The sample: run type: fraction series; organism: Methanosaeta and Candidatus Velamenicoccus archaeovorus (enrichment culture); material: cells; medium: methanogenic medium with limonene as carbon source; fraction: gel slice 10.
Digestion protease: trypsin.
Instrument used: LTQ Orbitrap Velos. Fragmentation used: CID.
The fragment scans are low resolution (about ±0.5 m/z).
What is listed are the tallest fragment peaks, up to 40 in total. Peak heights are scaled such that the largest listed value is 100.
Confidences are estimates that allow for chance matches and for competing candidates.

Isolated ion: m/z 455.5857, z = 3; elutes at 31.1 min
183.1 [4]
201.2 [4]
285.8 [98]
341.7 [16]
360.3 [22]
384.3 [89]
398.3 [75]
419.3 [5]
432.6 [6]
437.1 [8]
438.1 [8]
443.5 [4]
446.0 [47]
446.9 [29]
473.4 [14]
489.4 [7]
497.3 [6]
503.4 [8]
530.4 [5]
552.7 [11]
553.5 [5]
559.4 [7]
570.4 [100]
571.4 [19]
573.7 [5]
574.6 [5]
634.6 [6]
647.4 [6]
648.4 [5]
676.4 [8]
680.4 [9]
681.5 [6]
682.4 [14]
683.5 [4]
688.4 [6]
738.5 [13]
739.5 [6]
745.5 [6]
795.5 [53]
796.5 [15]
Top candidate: PYVHAGGIPLGQR (0.99)
Formula: C62H97N19O16; Precursor mass error: -0.6 ppm; Cleavages seen: 6 of 12; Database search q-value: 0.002; Peptide ends: one end was not made by the enzyme
Annotated peaks: {"y4+": 473.4, "y5+": 570.4, "y5++": 285.8, "y11++": 552.7, "y12++": 634.6, "b4+": 497.3, "b7+": 682.4, "b7++": 341.7, "b8+": 795.5, "b8++": 398.3, "y3+ or b3+": 360.3, "y5+ iso1": 571.4, "b8+ iso1": 796.5}